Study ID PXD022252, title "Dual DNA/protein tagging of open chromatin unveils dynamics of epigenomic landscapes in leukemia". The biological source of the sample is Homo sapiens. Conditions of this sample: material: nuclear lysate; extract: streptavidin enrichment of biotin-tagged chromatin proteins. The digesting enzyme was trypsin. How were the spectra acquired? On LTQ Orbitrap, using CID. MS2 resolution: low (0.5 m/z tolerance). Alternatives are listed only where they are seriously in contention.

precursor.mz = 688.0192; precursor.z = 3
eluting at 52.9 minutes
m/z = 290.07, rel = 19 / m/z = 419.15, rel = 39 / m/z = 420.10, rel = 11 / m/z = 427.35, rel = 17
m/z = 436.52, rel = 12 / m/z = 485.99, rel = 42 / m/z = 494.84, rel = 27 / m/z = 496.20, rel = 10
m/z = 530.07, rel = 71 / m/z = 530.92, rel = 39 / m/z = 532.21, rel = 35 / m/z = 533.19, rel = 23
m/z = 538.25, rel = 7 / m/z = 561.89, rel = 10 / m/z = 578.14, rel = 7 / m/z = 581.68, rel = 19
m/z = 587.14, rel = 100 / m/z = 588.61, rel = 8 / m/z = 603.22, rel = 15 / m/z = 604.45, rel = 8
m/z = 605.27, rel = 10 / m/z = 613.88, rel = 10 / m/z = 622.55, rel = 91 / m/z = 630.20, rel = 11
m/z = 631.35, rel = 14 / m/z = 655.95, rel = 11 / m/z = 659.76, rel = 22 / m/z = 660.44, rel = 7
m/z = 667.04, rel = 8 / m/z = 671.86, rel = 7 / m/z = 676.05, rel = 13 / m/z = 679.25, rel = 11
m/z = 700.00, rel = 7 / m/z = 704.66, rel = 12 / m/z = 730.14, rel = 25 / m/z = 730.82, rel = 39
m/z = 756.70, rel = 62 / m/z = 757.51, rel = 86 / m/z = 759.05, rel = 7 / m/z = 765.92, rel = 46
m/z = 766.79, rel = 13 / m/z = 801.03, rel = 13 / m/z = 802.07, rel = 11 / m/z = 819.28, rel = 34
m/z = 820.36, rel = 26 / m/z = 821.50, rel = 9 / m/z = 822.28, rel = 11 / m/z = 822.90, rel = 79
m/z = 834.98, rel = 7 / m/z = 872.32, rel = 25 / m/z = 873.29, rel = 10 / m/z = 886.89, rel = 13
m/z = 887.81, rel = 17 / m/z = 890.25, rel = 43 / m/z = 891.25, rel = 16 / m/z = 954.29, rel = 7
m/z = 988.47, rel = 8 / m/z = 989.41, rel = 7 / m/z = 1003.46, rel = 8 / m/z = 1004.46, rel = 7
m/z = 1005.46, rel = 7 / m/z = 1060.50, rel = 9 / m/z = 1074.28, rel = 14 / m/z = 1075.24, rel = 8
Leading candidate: (tmt)-EELNSSVAIADTALEDR [0.99]
Modified residues: a TMT 6/10/11-plex tag on the N-terminus
Bonds covered: 8 of 16
Source protein: S1 RNA-binding domain-containing protein 1 (SRBD1, Q8N5C6)
Taxon: Homo sapiens
Order taken from the database: E1-V7, D11-T12, D16-R17
Assignments:
290.07 y2
419.15 y3
420.10 y3 iso1
530.07 b8^2+
532.21 y4
538.25 y10^2+
587.14 y11^2+ or b9^2+
603.22 y5
622.55 b10^2+
730.82 b12^2+
765.92 b13^2+
819.28 y7
822.90 b14^2+
872.32 b6-NH3 or y8-H2O
886.89 b15^2+
890.25 y8
891.25 y8 iso1
988.47 b7
1003.46 y9